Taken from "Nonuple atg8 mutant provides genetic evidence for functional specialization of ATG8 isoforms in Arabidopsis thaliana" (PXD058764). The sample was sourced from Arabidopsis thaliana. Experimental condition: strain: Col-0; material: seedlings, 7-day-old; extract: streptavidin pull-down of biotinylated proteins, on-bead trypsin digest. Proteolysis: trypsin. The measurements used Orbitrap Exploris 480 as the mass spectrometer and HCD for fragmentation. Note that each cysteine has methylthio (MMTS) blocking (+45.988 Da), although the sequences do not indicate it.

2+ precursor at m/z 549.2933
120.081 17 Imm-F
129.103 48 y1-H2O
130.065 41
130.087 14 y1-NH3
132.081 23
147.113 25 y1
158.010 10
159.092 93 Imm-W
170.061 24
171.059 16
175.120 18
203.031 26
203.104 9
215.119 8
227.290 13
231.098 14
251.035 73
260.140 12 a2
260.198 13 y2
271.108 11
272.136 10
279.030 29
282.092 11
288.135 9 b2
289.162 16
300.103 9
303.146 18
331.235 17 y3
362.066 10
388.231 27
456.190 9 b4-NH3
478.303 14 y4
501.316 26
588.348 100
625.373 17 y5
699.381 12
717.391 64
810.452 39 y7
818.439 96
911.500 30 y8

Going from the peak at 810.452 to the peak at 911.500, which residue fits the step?
The spacing comes out at 101.048. That corresponds to threonine (T), residue mass 101.048.

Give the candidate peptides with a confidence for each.
  WTGQFFALK, probability 99%

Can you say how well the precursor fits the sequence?
+1.3 ppm, based on a calculated m/z of 549.2926.

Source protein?
Mitogen-activated protein kinase kinase 2 (MKK2, Q9S7U9), residues 91 to 99 (shared; other genes: 2).